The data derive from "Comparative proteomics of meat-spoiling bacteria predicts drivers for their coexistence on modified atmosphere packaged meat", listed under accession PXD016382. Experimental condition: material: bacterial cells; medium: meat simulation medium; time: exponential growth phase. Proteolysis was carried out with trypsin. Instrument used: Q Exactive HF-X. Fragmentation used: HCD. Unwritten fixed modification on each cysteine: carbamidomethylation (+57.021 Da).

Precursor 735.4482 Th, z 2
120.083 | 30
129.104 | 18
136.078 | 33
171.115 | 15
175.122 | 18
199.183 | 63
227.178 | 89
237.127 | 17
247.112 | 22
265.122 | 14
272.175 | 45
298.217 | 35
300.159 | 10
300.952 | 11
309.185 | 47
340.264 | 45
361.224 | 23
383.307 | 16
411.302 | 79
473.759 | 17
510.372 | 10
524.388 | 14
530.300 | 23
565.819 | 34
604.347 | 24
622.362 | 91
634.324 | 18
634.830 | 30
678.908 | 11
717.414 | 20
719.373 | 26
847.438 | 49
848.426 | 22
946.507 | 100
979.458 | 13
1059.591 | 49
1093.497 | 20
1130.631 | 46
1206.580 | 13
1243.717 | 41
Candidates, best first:
  LILAIVQDKDSVR	99%
Chemical formula: C65H116N18O20
Theoretical neutral mass: 1468.8613 Da
Matched intensity: 69%
Cleavages seen: 10 of 12
Protein match: Cyclic-di-AMP receptor (CKN69_07375, A0A4R9CJ64)
Location: 3-15
Residues whose order the peaks leave open: K9-D10, S11-V12
Annotation: {"175.12": "y1", "199.18": "a2", "227.18": "b2", "298.22": "internal ILA", "340.26": "b3", "361.22": "y3", "383.31": "a4", "411.30": "b4", "473.76": "y8++", "524.39": "b5", "530.30": "y9++", "565.82": "y10++", "604.35": "y5", "622.36": "y11++", "678.91": "y12++", "719.37": "y6", "847.44": "y7", "946.51": "y8", "1059.59": "y9", "1130.63": "y10", "1243.72": "y11"}